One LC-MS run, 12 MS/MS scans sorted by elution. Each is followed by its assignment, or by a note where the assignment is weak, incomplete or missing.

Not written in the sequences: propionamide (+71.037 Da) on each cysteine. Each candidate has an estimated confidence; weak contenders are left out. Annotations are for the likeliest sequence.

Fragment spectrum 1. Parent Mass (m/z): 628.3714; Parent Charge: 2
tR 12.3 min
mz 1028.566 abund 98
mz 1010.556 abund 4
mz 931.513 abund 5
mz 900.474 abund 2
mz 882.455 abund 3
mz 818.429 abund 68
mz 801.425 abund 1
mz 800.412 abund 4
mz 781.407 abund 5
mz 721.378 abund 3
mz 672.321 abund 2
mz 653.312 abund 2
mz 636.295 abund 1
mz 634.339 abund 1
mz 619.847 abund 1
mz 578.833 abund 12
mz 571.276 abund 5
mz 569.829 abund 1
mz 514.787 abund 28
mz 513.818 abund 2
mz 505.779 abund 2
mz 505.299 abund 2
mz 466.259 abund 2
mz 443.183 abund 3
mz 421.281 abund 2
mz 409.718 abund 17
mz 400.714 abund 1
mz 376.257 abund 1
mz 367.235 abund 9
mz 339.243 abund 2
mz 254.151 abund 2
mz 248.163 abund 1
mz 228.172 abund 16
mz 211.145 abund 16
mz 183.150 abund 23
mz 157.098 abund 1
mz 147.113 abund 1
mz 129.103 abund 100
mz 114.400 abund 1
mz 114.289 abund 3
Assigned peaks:
y1 +K 147.11
y2 +T 248.16
y3 +K 376.26
y4 +E 505.30
y5 +E 634.34
y6 +S 721.38
y7 +P 818.43
y7++ 409.72
y8 +L 931.51
y8++ 466.26
y9 +P 1028.57
y9++ 514.79
y10++ +K 578.83
b2 +VK 228.17
y1-H2O 129.10
y7-H2O 800.41
y7-H2O++ 400.71
y9-H2O 1010.56
y9-H2O++ 505.78
y10-H2O++ 569.83
b2-NH3 211.15
b4-NH3 421.28
internal KPL 339.24
internal PSEEK 571.28
internal PLPSEE 653.31
internal PSEEKT 672.32
Peptide: VKPLPSEEKTK
Certainty: 99%

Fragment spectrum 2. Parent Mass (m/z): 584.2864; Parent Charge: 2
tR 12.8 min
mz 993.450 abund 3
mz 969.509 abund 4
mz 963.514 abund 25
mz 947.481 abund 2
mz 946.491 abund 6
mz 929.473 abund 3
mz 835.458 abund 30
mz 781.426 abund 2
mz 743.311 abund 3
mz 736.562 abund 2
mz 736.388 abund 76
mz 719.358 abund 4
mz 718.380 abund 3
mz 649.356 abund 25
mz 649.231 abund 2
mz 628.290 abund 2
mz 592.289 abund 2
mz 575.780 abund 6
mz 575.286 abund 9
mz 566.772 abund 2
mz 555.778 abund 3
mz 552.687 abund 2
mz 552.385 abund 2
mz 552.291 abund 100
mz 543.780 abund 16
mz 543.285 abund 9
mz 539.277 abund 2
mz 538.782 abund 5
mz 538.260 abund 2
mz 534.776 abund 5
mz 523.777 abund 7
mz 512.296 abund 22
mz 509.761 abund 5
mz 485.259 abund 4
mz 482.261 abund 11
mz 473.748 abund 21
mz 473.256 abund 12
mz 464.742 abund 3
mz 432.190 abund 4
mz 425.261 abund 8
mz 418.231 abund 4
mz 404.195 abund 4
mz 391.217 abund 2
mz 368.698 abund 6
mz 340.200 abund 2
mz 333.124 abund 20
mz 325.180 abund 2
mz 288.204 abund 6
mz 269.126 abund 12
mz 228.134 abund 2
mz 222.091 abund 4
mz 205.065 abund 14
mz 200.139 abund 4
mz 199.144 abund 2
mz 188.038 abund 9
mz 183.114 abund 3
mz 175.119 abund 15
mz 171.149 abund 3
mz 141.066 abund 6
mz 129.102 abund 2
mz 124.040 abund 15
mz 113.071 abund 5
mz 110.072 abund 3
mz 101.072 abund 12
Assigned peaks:
y1 +R 175.12
y2 +I 288.20
y3 +H 425.26
y4 +S 512.30
y5 +H 649.36
y5++ 325.18
y6 +S 736.39
y6++ 368.70
y7 +V 835.46
y7++ 418.23
y8 +Q 963.51
y8++ 482.26
y9++ +M(+15.99) 555.78
b2 +GM(+15.99) 205.07
b3 +Q 333.12
b4 +V 432.19
b7 +SHS 743.31
b9 +HI 993.45
y6-H2O 718.38
y6-NH3 719.36
y8-NH3 946.49
y8-H2O++ 473.26
y8-NH3++ 473.75
y9-CH4SO++ 523.78
b2-CH4SO 141.07
b3-CH4SO 269.13
b6-CH4SO 592.29
a4 404.20
p-CH4SO++ 552.29
p-H2O++ 575.29
p-NH3++ 575.78
internal QV-CO 200.14
internal QV 228.13
immonium Q 101.07
immonium H 110.07
Peptide: GM(+15.99)QVSHSHIR
Certainty: 90%

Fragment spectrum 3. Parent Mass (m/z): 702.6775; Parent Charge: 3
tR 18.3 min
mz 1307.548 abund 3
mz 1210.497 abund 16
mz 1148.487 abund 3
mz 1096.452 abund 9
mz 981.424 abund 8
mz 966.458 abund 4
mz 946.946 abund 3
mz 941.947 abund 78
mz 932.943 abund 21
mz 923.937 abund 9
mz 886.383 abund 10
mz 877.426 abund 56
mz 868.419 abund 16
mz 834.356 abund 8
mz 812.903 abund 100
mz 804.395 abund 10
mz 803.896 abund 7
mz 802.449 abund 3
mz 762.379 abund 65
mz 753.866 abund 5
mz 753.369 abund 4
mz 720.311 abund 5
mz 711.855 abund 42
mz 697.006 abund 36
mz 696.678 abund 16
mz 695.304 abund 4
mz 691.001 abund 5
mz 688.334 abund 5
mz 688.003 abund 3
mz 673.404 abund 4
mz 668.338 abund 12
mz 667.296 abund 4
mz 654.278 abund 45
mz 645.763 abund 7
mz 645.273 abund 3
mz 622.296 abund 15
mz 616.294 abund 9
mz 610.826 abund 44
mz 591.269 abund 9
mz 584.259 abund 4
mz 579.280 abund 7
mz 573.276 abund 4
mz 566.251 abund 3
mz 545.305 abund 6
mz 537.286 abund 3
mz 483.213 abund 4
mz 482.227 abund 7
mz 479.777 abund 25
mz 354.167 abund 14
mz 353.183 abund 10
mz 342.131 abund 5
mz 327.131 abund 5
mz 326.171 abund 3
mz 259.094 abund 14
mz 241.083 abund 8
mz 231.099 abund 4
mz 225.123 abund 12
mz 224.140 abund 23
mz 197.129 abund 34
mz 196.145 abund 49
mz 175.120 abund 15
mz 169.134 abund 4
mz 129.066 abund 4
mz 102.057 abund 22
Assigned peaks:
y1 +R 175.12
y4 +LQE 545.31
y5 +K 673.40
y6 +E 802.45
y7++ +R 479.78
y8++ +D 537.29
y9++ +F 610.83
y10++ +D 668.34
y11++ +S 711.86
y12++ +T 762.38
y13++ +T(-18.01) 803.90
y14++ +E 868.42
y14+++ 579.28
y15++ +E 932.94
y15+++ 622.30
b8 886.38
b10 +FD 1148.49
b16++ 966.46
y12-H2O++ 753.37
y12-NH3++ 753.87
y15-H2O++ 923.94
b2-H2O 224.14
b2-NH3 225.12
b3-H2O 353.18
b3-NH3 354.17
b4-H2O 482.23
b4-NH3 483.21
b5-NH3 566.25
b6-NH3 667.30
p-H2O+++ 696.68
p-NH3+++ 697.01
internal EE-CO 231.10
internal EE-H2O 241.08
internal EE 259.09
internal EET(-18.01) 342.13
immonium E 102.06
y13++ isotope 804.40
Peptide: QIEET(-18.01)TSDFDREKLQER
Certainty: 55%
Alternative assignments: QIEETT(-18.01)SDFDREKLQER (20%); QIEE(-18.01)TTSDFDREKLQER (15%)

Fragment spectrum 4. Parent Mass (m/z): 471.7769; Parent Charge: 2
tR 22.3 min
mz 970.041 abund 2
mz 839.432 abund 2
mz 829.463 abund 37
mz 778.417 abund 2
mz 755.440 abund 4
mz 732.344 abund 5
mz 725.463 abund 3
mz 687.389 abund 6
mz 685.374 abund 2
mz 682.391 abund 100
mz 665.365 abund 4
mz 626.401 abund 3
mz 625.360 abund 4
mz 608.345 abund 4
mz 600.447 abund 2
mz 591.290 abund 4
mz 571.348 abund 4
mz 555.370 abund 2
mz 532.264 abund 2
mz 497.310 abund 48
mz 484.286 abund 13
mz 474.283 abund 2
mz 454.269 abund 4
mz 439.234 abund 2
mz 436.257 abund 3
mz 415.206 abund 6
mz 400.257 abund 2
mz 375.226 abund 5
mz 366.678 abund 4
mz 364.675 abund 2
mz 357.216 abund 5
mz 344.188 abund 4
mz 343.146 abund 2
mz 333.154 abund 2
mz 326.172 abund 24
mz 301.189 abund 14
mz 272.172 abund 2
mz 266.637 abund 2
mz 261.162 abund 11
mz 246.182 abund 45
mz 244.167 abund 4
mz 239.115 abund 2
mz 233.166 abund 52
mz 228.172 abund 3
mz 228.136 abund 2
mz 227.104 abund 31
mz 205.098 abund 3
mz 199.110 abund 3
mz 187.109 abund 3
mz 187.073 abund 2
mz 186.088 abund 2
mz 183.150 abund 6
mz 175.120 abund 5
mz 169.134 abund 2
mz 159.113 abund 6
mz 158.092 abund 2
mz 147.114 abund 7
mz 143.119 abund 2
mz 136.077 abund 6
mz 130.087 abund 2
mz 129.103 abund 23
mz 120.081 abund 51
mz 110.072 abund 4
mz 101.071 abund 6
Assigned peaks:
y1 +K 147.11
y2 +P 244.17
y3 +G 301.19
y4 +V 400.26
y5 +P 497.31
y7 +GQ 682.39
y8 +F 829.46
b2 +LF 261.16
y1-H2O 129.10
y1-NH3 130.09
y6-NH3 608.35
y7-NH3 665.37
a2 233.17
internal GQ-CO 158.09
internal GQ 186.09
internal FG 205.10
immonium Q 101.07
immonium F 120.08
Peptide: LFGQPVGPK
Certainty: 99%

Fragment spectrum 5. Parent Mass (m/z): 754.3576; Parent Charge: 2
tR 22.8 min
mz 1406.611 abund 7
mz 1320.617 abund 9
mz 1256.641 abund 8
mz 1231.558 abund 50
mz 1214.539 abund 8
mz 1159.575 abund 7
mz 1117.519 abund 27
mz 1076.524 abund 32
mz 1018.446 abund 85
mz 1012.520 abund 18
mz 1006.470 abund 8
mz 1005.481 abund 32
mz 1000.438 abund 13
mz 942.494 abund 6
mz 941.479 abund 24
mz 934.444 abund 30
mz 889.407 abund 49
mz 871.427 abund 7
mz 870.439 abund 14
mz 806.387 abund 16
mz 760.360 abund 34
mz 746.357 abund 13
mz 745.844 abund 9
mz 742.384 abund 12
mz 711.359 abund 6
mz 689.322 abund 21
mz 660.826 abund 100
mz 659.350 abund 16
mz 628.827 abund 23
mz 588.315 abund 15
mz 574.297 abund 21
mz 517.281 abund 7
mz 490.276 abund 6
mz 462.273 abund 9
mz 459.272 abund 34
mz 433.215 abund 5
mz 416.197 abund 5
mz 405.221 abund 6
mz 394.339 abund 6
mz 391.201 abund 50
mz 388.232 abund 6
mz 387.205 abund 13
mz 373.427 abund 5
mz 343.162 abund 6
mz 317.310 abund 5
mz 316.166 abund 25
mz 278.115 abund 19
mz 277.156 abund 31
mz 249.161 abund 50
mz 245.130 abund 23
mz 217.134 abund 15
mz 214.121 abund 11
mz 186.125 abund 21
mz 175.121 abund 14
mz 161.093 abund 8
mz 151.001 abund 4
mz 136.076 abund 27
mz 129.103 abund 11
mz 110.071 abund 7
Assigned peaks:
y1 +R 175.12
y4 +GNL 459.27
y5 +N(+0.98) 574.30
y6 +D 689.32
y7 +A 760.36
y8 +E 889.41
y9 +E 1018.45
y10 +V 1117.52
y11 +N 1231.56
b2 +IY 277.16
b3 +N 391.20
b4 +V 490.28
y9-H2O 1000.44
y11-NH3 1214.54
a2 249.16
a4 462.27
p-NH3++ 745.84
internal NV-CO 186.13
internal NV 214.12
internal YN 278.12
internal NVE 343.16
immonium Y 136.08
Peptide: IYNVEEADN(+0.98)GNLR
Certainty: 98%

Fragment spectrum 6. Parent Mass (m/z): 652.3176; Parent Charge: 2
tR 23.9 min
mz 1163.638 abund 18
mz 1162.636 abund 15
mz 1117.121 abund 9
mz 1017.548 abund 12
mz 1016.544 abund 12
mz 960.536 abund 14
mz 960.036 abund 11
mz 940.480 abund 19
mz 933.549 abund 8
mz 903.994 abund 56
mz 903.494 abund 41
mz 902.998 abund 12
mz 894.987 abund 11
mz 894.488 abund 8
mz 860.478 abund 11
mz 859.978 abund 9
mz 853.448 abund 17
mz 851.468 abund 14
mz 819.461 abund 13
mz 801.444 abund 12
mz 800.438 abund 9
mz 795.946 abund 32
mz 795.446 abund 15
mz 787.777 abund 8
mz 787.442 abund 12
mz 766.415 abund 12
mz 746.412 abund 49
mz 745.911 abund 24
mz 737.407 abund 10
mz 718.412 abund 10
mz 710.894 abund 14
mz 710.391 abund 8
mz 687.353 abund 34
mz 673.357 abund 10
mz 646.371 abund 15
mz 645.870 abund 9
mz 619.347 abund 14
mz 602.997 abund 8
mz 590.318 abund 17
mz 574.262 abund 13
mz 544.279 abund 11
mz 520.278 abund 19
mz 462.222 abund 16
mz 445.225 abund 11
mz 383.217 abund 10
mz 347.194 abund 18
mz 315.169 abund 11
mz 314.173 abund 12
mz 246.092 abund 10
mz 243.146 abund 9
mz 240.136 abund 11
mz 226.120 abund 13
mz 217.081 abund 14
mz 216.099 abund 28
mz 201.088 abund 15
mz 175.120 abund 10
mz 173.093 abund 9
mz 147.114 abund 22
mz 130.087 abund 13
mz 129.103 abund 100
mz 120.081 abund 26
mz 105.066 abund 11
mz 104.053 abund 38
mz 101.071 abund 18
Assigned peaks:
y1 +R 175.12
y3 +AH 383.22
y4 +H 520.28
y5 +V 619.35
y6 +F 766.42
y7 +S 853.45
y8 +S 940.48
y9++ +F 544.28
b2 +TD 217.08
immonium F 120.08
Peptide: TDFSSFVHAHR
Certainty: 99%

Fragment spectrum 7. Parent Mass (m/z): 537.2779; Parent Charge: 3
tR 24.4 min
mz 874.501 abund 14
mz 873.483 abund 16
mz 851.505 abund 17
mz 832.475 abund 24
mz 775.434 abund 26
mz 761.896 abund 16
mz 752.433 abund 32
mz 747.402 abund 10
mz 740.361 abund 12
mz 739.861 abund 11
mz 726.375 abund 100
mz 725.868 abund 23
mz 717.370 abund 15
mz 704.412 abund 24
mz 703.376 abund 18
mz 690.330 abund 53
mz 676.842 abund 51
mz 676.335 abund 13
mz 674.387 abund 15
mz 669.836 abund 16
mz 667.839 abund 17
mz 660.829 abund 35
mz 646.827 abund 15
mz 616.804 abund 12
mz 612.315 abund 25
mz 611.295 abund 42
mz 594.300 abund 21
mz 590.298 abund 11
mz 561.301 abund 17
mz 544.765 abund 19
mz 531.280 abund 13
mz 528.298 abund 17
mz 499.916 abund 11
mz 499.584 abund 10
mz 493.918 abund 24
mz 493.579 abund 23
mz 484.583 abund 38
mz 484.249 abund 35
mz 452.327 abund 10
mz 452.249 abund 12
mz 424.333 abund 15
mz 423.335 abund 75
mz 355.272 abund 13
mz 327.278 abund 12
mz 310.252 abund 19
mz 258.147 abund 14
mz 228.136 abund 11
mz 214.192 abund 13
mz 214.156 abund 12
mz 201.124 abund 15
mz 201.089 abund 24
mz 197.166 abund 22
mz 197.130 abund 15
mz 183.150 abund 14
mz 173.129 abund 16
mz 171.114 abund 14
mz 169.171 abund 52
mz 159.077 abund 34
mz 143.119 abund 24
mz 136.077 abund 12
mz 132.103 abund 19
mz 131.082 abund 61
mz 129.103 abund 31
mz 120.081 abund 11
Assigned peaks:
y1 +I 132.10
y12++ 612.32
y13++ +E 676.84
y14++ +V 726.38
y15++ +A 761.90
b2 +SA 159.08
b3 +V 258.15
b14++ 690.33
b15++ +V 739.86
y13-H2O++ 667.84
y14-H2O++ 717.37
b13-H2O++ 616.80
a2 131.08
p-H2O+++ 531.28
b15++ isotope 740.36
Peptide: SAVEKIEAAGGKAEVI + a calcium ion in place of two protons (+37.947 Da) (site open)
Certainty: 40%

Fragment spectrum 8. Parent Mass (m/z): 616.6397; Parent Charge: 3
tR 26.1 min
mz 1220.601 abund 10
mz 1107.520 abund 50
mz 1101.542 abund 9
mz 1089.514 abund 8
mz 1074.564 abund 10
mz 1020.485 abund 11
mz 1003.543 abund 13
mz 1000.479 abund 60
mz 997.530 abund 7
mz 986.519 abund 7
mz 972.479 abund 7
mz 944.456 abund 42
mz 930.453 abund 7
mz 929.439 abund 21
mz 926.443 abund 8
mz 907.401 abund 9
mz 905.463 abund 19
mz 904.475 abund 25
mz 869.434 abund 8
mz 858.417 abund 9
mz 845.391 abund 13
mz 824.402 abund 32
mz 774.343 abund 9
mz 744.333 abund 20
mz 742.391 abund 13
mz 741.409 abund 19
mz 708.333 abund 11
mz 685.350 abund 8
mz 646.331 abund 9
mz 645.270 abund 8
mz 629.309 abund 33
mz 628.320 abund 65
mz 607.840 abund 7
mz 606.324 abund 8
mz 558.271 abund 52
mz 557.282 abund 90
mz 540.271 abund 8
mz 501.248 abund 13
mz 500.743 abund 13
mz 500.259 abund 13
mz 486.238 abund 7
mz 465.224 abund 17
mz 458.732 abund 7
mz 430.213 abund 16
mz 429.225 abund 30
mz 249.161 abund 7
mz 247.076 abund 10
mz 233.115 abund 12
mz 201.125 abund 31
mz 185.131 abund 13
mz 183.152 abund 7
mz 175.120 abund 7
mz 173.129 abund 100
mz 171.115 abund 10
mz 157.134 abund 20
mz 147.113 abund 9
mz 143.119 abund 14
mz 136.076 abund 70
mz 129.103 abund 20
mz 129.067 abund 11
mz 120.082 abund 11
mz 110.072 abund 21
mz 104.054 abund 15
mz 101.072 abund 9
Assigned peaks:
y1 +R 175.12
y4 +GNT(-18.01) 429.23
y5 +A 500.26
y6 +G 557.28
y7 +A 628.32
y8 +L 741.41
y9 +Y 904.48
y10 +V 1003.54
y11 +A 1074.56
y12++ +H 606.32
y14++ +TG 685.35
y16++ +YD 824.40
b2 +SL 201.13
b7 774.34
b8 +A 845.39
b9 +V 944.46
b10 +Y 1107.52
b11 +L 1220.60
b12++ +A 646.33
y10-NH3 986.52
b9-H2O 926.44
b10-H2O 1089.51
a2 173.13
internal AG-CO 101.07
internal AG 129.07
internal AV-CO 143.12
internal LA-CO 157.13
internal AV 171.12
internal LA 185.13
immonium H 110.07
immonium Y 136.08
Peptide: SLYDTGHAVYLAGAGNT(-18.01)R
Certainty: 85%

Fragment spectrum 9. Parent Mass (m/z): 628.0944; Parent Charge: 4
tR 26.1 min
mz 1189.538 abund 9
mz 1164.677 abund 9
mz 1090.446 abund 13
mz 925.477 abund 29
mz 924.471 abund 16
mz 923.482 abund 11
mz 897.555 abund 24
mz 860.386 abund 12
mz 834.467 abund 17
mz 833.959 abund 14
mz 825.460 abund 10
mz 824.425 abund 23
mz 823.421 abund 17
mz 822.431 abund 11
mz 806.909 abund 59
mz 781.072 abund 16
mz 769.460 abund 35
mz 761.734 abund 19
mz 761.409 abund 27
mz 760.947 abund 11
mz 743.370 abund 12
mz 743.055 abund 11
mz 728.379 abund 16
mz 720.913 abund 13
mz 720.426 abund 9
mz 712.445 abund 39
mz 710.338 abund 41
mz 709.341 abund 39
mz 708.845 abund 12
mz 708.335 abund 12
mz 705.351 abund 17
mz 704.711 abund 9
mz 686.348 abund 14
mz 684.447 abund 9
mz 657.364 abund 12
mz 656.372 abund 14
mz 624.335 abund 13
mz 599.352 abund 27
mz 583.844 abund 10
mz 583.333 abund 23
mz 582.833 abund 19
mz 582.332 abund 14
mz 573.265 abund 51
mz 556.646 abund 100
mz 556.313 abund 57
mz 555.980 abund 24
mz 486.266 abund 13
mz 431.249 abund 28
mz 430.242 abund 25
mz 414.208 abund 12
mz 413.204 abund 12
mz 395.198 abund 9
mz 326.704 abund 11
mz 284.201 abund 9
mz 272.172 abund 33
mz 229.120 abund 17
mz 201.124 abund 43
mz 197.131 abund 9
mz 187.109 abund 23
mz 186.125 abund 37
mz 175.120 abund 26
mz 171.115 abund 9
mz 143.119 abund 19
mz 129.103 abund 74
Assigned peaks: nothing assigned
Peptide: no reliable match

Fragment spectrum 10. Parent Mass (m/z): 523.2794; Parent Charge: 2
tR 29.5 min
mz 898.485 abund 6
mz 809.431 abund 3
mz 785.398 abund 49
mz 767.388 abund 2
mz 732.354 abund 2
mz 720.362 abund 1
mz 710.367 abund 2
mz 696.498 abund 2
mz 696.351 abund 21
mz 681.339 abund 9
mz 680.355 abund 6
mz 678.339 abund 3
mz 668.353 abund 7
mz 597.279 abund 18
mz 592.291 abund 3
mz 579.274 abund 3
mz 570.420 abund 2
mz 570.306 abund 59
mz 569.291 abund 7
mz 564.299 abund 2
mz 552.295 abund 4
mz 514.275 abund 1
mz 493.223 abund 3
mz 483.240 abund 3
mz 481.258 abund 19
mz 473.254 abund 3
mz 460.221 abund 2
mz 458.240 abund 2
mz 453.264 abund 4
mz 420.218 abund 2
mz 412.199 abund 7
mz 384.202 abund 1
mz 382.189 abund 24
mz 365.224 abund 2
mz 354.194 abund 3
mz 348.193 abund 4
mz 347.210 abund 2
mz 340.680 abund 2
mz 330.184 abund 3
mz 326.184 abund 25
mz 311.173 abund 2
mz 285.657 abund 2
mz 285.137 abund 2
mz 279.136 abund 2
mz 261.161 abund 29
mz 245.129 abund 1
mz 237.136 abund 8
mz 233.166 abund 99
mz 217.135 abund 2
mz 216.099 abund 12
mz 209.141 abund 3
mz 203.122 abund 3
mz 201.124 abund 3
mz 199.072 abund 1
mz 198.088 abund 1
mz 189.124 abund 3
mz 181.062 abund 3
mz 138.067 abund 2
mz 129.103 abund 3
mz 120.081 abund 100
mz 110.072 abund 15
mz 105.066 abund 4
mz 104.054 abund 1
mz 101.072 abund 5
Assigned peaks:
y2 +VA 189.12
y3 +H 326.18
y4 +F 473.25
y5 +P 570.31
y5++ 285.66
y7 +SQ 785.40
y8 +L 898.49
b2 +FL 261.16
b3 +S 348.19
y6-NH3 681.34
y7-H2O 767.39
b3-H2O 330.18
b4-H2O 458.24
b7-H2O++ 420.22
a2 233.17
p-H2O++ 514.28
internal SQ-H2O 198.09
internal LS 201.12
internal HV-CO 209.14
internal SQ 216.10
internal PF-CO 217.14
internal HV 237.14
internal PF 245.13
internal FH 285.14
internal PFH 382.19
internal FHV 384.20
internal SQPF 460.22
internal PFHV 481.26
immonium Q 101.07
immonium H 110.07
immonium F 120.08
Peptide: FLSQPFHVA
Certainty: 99%

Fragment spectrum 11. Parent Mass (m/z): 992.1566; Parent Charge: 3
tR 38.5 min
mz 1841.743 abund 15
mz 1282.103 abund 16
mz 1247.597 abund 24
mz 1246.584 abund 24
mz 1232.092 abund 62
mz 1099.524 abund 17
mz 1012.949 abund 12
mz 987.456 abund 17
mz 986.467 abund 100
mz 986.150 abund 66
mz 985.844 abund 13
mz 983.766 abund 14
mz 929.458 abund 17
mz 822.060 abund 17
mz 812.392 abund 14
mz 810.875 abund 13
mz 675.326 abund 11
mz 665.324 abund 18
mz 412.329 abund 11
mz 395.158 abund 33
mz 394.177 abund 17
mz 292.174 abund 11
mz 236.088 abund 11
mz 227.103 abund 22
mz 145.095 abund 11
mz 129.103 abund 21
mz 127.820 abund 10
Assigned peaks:
y5 665.32
y6 +F 812.39
y8 +IC 1099.52
y9 +F 1246.58
y20++ 1232.09
b4-NH3 395.16
internal PE 227.10
y9 isotope 1247.60
Peptide: QGPEVPTLKYGFADSHFICFPYETR at M+1
Certainty: 60%

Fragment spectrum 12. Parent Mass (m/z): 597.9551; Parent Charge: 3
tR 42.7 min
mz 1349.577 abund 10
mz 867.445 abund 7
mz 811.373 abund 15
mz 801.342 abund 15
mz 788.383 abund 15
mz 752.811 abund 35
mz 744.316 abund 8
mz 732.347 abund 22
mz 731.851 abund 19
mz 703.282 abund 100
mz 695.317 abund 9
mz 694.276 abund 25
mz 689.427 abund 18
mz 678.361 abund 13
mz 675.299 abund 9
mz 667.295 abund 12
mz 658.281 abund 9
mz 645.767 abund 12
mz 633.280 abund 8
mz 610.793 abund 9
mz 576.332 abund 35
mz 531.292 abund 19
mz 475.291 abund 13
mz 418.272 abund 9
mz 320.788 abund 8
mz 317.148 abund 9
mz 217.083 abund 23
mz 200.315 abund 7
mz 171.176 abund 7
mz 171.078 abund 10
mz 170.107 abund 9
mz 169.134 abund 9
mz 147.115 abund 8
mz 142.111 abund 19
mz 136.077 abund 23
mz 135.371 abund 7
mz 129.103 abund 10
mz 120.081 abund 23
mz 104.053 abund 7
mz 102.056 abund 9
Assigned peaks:
y1 +K 147.12
y5 531.29
y6 +F 678.36
y10++ 610.79
y11 +E 1349.58
y11++ 675.30
y12++ +L 731.85
y13++ +I 788.38
b2 +TD 217.08
y1-H2O 129.10
immonium E 102.06
immonium F 120.08
immonium Y 136.08
y12++ isotope 732.35
Peptide: TDILEVEEYFAQGQK + a sodium ion in place of a proton (+21.982 Da) (site open)
Certainty: 90%

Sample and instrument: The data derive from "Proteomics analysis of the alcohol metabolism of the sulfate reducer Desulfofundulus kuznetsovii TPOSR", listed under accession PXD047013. The sample material stems from Desulfofundulus sp. TPOSR. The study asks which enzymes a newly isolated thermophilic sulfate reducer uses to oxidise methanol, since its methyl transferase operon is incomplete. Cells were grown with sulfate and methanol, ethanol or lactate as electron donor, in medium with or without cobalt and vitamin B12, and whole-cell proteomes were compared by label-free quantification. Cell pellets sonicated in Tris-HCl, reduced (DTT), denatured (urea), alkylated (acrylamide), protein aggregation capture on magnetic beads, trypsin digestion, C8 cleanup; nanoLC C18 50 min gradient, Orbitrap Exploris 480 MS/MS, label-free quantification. The digesting enzyme was trypsin. For these measurements the instrument was Orbitrap Exploris 480 and fragmentation was done by HCD.